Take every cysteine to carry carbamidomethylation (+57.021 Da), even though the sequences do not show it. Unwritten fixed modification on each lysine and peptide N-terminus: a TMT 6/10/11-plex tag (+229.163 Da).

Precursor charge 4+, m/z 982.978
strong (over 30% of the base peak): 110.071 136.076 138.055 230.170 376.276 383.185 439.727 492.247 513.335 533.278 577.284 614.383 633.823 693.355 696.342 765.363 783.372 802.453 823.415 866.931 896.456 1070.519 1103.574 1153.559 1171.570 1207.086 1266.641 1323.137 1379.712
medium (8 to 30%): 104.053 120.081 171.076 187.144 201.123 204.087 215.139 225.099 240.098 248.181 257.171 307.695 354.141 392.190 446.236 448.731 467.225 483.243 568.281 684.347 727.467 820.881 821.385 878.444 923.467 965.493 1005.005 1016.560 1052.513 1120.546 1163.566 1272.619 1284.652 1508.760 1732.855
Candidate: DSTYSLSSTLTMSSTEYLSHELYSCEITHK
Certainty: 0.99
Monoisotopic mass: 3927.8800 Da | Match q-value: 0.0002 | Residues the ladder does not order: D1-T3, T11-M12, S14-E16, S24-E26
Fragment assignments:
376.276,y1
783.372,b5
110.071,imm H
614.383,y3
896.456,b6
230.170,tag ion
513.335,y2
696.342,b4
136.076,imm Y
765.363,b5-H2O
1266.641,y8
1207.086,y18 2+
1153.559,b9-H2O
1103.574,y7
866.931,y12 2+
1171.570,b9
1070.519,b8
633.823,y8 2+
1323.137,y20 2+
823.415,y11 2+
1379.712,y9
533.278,b3
1052.513,b8-H2O
1163.566,y17 2+
257.171,y2 2+
1005.005,y14 2+
727.467,y4
215.139,int. TL
307.695,y3 2+
104.053,imm M
354.141,int. SHE
1284.652,b10
878.444,b6-H2O
923.467,y13 2+
1508.760,y10
1732.855,y12
467.225,int. LSHE
187.144,int. TL-CO
201.123,int. SL
225.099,int. SH

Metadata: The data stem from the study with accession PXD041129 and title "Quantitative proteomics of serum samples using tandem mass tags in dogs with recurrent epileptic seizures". Source species: Canis lupus. The sample: material: serum. The digesting enzyme was trypsin. The peptides were measured on Q Exactive.